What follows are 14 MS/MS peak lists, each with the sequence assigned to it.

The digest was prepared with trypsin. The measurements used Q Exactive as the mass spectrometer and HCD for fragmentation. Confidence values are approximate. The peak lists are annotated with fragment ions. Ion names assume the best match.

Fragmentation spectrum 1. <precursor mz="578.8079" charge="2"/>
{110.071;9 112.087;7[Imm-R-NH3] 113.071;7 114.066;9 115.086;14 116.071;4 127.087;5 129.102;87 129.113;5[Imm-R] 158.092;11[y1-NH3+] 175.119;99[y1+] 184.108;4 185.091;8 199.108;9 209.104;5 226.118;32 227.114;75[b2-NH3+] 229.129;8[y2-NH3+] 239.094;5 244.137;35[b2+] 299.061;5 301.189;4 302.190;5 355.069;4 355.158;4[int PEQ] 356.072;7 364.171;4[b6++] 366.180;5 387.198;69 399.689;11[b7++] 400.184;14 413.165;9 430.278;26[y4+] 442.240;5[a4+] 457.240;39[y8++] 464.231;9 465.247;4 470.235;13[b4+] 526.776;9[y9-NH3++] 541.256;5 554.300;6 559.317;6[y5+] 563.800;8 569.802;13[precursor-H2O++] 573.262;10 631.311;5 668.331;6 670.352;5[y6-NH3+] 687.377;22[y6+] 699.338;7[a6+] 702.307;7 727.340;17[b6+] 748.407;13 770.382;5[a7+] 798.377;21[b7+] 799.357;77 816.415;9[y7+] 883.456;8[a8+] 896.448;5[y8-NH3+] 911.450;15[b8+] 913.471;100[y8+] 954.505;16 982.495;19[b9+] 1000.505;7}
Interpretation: SRPEQEALAR, 99%
Elemental formula: C47H81N17O17; Bond coverage: 8 of 9

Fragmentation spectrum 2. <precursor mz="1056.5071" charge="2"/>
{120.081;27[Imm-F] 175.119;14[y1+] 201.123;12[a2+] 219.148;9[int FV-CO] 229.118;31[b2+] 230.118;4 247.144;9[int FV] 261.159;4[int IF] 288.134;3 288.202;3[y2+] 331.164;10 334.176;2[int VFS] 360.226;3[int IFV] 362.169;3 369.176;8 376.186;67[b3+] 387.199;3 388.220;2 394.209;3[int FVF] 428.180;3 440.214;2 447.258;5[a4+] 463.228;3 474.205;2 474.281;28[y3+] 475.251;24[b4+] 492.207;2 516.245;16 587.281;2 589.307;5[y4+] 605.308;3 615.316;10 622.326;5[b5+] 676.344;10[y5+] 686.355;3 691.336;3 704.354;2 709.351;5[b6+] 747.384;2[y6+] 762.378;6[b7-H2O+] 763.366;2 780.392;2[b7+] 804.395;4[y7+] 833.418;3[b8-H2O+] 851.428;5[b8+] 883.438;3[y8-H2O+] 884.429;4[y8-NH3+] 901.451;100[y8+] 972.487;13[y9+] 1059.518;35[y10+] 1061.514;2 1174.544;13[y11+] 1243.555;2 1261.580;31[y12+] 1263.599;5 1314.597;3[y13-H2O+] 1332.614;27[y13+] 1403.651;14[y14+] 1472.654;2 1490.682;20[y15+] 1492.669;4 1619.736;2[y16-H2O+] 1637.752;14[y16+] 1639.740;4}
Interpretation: DIFVFSAASDSAPGASDWIR, 99%
Elemental formula: C95H138N24O31; Bond coverage: 18 of 19

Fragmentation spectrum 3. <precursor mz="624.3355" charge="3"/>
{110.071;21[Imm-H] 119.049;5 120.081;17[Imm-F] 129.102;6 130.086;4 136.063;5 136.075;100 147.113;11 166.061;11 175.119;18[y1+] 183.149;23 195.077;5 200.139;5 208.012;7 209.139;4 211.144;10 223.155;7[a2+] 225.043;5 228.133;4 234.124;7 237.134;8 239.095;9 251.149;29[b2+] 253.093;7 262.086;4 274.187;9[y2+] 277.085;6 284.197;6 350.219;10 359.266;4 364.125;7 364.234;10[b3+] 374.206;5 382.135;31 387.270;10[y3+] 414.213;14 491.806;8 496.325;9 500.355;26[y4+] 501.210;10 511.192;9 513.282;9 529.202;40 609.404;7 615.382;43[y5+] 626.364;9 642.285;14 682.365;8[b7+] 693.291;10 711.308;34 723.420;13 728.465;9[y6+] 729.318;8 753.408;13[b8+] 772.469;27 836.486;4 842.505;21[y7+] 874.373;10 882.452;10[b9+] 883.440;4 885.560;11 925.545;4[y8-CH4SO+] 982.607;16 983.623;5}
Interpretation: LHIGFGGAEM[Oxidation]NLDLLVR, 99%
Elemental formula: C83H135N23O24S; Bond coverage: 12 of 16

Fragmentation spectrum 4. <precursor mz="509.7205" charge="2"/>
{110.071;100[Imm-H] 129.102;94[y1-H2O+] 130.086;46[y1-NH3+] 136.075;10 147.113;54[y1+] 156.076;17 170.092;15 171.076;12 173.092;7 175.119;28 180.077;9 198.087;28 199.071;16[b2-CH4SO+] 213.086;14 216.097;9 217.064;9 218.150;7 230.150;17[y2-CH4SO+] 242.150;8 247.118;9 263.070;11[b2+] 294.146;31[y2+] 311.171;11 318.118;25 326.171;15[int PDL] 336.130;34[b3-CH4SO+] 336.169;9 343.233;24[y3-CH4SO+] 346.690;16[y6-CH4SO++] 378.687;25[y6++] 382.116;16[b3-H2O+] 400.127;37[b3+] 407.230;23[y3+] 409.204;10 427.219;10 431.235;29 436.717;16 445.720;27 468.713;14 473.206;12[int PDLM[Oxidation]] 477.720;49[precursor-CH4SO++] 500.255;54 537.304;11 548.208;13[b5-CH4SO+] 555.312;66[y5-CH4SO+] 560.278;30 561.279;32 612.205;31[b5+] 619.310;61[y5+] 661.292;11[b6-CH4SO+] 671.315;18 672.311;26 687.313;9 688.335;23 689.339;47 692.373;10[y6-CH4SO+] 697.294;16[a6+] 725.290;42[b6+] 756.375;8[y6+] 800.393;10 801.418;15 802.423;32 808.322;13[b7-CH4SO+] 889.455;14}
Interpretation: M[Oxidation]DHPDLM[Oxidation]K, 99%
Elemental formula: C41H67N11O15S2; Bond coverage: 5 of 7

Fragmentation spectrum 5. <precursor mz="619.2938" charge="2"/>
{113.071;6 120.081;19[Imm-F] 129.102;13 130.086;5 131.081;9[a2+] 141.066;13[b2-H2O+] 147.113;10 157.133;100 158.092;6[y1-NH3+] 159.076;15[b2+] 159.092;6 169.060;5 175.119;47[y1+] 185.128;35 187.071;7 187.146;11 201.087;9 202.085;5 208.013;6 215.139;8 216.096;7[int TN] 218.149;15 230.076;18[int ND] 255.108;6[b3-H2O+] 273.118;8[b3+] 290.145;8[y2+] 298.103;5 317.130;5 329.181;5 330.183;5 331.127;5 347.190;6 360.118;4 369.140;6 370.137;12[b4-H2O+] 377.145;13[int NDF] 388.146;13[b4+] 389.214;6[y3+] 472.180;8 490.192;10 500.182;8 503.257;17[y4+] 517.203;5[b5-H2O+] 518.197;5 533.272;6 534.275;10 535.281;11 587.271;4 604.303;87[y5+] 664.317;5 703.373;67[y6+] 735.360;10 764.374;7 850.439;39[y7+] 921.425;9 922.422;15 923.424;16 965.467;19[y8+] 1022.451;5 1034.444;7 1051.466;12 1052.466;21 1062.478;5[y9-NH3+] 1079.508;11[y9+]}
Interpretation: GTNDFVTNVDR, 99%
Elemental formula: C51H80N16O20; Bond coverage: 9 of 10

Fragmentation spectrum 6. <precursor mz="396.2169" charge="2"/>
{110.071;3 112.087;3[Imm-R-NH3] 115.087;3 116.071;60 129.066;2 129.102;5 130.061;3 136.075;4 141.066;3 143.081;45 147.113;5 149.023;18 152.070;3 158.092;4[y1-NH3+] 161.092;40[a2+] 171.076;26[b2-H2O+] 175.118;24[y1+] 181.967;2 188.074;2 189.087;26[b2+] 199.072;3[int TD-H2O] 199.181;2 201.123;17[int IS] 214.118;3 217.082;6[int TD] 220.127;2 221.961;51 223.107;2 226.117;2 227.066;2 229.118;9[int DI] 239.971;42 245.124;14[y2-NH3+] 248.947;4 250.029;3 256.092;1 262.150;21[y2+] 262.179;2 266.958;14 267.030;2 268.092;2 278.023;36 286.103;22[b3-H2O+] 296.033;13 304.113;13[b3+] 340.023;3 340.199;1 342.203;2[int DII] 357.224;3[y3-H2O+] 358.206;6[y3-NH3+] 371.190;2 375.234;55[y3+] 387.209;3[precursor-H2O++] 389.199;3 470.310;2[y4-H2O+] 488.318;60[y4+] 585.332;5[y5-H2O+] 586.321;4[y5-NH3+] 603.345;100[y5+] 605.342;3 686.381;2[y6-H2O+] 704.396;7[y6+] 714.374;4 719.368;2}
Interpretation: STDIISR, 99%
Elemental formula: C32H58N10O13; Bond coverage: 6 of 6

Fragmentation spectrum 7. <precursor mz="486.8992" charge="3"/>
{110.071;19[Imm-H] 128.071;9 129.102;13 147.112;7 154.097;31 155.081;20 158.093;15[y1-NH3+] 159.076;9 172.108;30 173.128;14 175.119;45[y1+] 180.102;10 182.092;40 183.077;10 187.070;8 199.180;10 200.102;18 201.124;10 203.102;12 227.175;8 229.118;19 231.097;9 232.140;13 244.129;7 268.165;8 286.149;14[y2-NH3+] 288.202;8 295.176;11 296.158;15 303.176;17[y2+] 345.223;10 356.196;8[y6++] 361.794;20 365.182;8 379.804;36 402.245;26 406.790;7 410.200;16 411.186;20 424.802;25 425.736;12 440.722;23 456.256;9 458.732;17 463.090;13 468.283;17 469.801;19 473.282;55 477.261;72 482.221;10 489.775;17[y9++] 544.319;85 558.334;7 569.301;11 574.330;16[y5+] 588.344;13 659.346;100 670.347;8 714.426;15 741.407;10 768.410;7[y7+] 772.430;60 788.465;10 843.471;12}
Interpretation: M[Oxidation]M[Oxidation]GEPLGHGLTQR, 90%
Elemental formula: C59H99N19O20S2; Bond coverage: 6 of 12

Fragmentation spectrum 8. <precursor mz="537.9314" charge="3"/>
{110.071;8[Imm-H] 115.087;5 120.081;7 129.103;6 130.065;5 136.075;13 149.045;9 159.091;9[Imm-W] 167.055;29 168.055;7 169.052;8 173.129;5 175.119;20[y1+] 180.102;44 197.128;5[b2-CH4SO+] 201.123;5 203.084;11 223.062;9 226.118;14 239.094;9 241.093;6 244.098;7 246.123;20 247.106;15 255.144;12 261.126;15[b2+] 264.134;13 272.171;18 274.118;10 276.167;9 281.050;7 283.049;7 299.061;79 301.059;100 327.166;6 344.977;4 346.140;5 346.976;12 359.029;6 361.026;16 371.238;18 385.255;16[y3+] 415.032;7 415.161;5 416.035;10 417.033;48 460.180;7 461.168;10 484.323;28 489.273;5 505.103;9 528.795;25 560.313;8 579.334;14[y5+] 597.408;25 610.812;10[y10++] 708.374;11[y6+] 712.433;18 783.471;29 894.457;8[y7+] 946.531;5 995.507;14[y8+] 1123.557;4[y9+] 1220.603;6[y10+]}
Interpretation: IM[Oxidation]MPQTWEGHPLR, 85%
Elemental formula: C71H110N20O19S2; Bond coverage: 9 of 12

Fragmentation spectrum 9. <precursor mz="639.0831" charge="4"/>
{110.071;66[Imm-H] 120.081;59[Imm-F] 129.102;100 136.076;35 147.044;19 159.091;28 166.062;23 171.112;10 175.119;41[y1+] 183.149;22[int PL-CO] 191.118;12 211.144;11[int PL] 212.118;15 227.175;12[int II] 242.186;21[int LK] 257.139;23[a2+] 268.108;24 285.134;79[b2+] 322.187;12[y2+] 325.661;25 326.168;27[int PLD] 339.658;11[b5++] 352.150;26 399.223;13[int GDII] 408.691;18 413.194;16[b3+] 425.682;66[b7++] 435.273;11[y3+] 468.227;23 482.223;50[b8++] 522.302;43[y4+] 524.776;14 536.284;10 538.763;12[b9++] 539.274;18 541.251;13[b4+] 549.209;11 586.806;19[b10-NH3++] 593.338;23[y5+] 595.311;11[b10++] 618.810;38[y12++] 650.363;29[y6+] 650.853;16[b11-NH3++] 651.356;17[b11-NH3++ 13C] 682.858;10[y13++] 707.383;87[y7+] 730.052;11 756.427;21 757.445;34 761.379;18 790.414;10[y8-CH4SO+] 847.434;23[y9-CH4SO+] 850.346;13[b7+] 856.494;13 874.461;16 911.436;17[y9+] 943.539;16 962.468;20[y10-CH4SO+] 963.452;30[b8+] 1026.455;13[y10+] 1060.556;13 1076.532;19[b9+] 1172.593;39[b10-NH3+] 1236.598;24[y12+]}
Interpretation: FHQQHGDIILKPLDGM[Oxidation]GGASIFR, 99%
Elemental formula: C114H177N33O32S; Bond coverage: 18 of 22

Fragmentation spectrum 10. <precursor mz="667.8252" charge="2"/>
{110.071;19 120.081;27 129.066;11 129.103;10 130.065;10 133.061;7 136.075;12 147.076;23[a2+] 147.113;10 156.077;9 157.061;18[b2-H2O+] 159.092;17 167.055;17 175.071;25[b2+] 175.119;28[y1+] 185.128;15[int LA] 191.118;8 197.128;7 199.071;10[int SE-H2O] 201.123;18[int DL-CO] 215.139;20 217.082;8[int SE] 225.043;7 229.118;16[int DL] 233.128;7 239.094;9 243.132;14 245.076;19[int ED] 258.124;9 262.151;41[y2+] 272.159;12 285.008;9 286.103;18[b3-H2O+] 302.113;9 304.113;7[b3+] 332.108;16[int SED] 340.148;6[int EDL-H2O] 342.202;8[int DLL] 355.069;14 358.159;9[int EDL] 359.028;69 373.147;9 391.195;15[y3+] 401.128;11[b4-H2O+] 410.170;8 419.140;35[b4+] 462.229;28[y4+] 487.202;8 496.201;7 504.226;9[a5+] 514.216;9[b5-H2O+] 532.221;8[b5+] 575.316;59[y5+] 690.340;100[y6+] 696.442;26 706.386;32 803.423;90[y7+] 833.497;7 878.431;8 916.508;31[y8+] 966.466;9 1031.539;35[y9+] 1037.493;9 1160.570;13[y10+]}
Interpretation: SSEDLLDLAESR, 99%
Elemental formula: C54H91N15O24; Bond coverage: 10 of 11

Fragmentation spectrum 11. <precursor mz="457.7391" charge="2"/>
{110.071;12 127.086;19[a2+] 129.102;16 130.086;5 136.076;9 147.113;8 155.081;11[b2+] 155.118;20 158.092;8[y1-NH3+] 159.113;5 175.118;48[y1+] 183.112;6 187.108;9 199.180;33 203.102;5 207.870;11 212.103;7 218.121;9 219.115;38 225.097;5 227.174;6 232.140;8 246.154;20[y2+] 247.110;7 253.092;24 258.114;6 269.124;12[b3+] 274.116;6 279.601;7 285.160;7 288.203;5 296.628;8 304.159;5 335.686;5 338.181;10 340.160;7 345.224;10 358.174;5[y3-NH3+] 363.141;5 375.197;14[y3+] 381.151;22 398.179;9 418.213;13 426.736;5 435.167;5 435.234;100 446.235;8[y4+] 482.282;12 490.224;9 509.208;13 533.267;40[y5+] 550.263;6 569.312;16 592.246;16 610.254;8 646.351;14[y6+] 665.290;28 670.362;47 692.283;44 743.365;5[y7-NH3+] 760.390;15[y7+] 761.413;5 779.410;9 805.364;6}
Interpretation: GPNLSAEAR, 99%
Elemental formula: C37H63N13O14; Bond coverage: 7 of 8

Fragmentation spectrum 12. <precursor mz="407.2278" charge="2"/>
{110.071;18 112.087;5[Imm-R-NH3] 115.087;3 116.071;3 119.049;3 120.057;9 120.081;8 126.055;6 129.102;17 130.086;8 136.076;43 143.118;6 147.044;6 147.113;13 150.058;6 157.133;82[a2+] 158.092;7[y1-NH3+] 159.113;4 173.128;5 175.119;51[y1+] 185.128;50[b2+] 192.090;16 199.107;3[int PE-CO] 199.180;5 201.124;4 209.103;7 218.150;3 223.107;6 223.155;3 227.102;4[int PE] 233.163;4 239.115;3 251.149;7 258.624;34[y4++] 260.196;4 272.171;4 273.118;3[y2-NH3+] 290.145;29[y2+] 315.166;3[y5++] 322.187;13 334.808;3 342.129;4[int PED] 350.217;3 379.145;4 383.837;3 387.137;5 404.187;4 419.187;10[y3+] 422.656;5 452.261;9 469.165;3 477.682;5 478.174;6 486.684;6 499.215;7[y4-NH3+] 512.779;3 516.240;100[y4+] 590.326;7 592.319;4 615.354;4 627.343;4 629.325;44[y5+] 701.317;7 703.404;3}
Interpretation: AILPEDR, 98%
Elemental formula: C35H60N10O12; Bond coverage: 5 of 6

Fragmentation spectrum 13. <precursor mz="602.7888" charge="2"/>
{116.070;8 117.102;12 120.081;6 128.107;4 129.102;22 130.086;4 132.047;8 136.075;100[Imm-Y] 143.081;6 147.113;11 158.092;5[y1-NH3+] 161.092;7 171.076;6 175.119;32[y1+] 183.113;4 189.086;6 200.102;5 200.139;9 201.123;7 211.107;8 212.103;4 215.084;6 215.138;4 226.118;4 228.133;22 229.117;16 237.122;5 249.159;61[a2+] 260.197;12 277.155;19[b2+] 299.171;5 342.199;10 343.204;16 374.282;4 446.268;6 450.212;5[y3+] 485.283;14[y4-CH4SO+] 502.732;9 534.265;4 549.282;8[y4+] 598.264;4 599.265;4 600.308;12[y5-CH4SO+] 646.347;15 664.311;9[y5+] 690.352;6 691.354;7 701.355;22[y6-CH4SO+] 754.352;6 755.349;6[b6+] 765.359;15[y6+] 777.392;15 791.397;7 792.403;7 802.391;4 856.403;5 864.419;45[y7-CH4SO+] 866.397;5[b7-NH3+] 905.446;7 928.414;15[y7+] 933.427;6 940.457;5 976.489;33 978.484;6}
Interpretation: YLYTDVQM[Oxidation]R, 99%
Elemental formula: C53H81N13O17S; Bond coverage: 6 of 8

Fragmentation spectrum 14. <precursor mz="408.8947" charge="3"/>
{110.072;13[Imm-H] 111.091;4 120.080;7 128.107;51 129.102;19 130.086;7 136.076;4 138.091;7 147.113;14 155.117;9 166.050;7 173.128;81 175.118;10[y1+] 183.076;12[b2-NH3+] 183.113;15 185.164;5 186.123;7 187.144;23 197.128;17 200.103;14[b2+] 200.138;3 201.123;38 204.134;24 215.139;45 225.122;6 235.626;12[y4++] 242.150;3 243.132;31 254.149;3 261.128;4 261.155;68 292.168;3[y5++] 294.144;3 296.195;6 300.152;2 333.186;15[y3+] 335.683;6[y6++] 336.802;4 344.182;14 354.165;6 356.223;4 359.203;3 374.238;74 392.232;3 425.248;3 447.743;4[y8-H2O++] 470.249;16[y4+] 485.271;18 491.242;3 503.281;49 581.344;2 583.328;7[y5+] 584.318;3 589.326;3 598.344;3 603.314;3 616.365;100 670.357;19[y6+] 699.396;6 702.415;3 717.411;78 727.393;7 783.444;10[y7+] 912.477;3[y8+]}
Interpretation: AQLELSLHGTR, 90%
Elemental formula: C52H89N17O17; Bond coverage: 8 of 10